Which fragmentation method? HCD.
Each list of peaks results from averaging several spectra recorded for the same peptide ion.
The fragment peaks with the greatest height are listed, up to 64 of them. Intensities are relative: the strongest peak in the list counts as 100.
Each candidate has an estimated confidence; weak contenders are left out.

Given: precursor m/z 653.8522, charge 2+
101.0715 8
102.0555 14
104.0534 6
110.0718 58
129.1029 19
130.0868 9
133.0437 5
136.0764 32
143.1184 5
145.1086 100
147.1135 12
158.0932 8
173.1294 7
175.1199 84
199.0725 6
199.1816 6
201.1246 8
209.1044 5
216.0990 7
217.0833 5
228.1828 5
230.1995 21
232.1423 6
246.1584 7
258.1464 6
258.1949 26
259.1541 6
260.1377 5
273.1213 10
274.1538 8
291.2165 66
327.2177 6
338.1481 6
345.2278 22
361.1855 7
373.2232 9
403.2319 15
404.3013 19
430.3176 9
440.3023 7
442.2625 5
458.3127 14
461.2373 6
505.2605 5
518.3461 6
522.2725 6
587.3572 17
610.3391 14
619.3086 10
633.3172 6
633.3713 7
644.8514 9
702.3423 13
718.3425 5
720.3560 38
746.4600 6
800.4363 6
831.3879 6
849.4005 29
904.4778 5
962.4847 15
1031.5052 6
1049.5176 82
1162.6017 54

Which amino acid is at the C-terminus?
R (arginine).

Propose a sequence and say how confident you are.
(+144.10)-ISIETSEIDR (confident)

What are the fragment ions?
175.1199 -> y1 | 403.2319 -> y3 | 619.3086 -> y5 | 720.3560 -> y6 | 849.4005 -> y7 | 962.4847 -> y8 | 1049.5176 -> y9 | 258.1949 -> b1 | 345.2278 -> b2 | 458.3127 -> b3 | 587.3572 -> b4 | 904.4778 -> b7 | 158.0932 -> y1-NH3 | 273.1213 -> y2-NH3 | 702.3423 -> y6-H2O | 831.3879 -> y7-H2O | 1031.5052 -> y9-H2O | 327.2177 -> b2-H2O | 440.3023 -> b3-H2O | 230.1995 -> a1 | 430.3176 -> a3 | 644.8514 -> precursor-H2O(2+) | 173.1294 -> SI-CO internal | 199.0725 -> SE-H2O internal | 201.1246 -> SI internal | 217.0833 -> SE internal | 102.0555 -> immonium E | 145.1086 -> intact tag